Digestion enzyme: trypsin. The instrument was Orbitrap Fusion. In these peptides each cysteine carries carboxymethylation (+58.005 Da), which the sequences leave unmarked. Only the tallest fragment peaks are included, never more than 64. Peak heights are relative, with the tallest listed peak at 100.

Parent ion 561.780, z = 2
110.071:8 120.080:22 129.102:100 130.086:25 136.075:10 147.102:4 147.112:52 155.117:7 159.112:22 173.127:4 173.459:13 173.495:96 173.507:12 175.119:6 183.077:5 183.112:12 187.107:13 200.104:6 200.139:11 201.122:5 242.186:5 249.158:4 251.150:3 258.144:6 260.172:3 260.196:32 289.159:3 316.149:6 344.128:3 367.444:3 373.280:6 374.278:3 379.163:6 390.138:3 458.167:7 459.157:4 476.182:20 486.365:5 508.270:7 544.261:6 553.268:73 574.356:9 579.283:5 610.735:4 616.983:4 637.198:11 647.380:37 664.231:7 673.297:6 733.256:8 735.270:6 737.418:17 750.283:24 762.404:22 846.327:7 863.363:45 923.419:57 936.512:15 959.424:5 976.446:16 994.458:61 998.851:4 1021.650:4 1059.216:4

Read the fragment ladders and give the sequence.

For the precursor at m/z 561.780 in charge state 2+, the neutral mass is 1121.545 Da.

Beginning at water plus a proton (19.018), read the y ions from the C-terminus:
y1 147.112: +128.094 = K
y2 260.196: +113.084 = L/I
y3 373.280: +113.084 = L/I
y4 486.365: +113.085 = L/I
y5 647.380: +161.015 = C(+58.01)
y6 762.404: +115.024 = perhaps D
y7 923.419: +161.015 = C(+58.01)
y8 994.458: +71.039 = A
MH+ - last y ion: 128.09 = K

b ladder, read from the N-terminal end, beginning with a proton (1.007):
b2 200.139: +199.132 = a gap that could be A + K
b4 476.182: +276.043 = a gap that could be C(+58.01) + D
b5 637.198: +161.016 = C(+58.01)
b6 750.283: +113.085 = L/I
b7 863.363: +113.080 = L/I
b8 976.446: +113.083 = L/I
MH+ less water exceeds the last b ion by 128.10, corresponding to K

Result: KAC<115.024>CLLLK, incomplete where a mass is shown. Read L as L or I.

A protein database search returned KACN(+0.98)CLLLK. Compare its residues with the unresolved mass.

The gap of 115.024 is N(+0.98), calculated 115.027.
Its calculated mass is 1121.546 Da, and the precursor gives 1121.545.

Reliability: 0.99
Identified fragments:
129.102: y1-H2O
553.268: prec-NH3^2+
994.458: y8
923.419: y7
147.112: y1
863.363: b7
647.380: y5
260.196: y2
130.086: y1-NH3
750.283: b6
762.404: y6
476.182: b4
976.446: b8
183.112: b2-NH3
200.139: b2
637.198: b5
733.256: b6-NH3
846.327: b7-NH3
458.167: b4-H2O
373.280: y3
959.424: b8-NH3
486.365: y4
242.186: y2-H2O
459.157: b4-NH3
344.128: b3-NH3